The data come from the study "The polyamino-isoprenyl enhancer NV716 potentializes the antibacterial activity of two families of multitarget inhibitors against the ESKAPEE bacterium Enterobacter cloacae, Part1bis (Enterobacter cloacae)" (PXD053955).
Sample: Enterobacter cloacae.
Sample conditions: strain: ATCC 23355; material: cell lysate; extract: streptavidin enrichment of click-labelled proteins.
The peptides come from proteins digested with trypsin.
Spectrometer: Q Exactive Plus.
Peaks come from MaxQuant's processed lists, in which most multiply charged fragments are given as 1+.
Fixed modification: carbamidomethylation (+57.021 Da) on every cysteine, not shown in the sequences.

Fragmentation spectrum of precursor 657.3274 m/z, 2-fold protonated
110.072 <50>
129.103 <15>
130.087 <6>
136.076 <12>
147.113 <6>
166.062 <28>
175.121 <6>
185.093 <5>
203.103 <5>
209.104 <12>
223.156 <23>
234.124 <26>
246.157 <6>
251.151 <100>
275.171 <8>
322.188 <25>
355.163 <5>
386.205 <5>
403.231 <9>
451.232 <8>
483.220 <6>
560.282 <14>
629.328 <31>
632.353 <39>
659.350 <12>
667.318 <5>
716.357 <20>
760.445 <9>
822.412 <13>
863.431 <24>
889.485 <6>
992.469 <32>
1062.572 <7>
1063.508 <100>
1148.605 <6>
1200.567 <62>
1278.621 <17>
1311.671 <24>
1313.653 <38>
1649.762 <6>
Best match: LHAEFSPEQGAK (secure)
Modifications: none
Cleavages seen: 9 of 11
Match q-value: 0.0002
Neutral mass: 1312.640 Da
Order taken from the database: P7-E8, G10-A11
Annotated peaks: y1+ = 147.113, y3+ = 275.171, y4+ = 403.231, y6+ = 629.328, y7+ = 716.357, y8+ = 863.431, y9+ = 992.469, y10+ = 1063.508, y11+ = 1200.567, b2+ = 251.151, b3+ = 322.188, b4+ = 451.232, y1-H2O+ = 129.103, y1-NH3+ = 130.087, y4-NH3+ = 386.205, b6-H2O+ = 667.318, a2+ = 223.156, prec+ = 1313.653, int. SP = 185.093, int. HA = 209.104, int. PEQ = 355.163, int. PEQGA = 483.220, imm. H = 110.072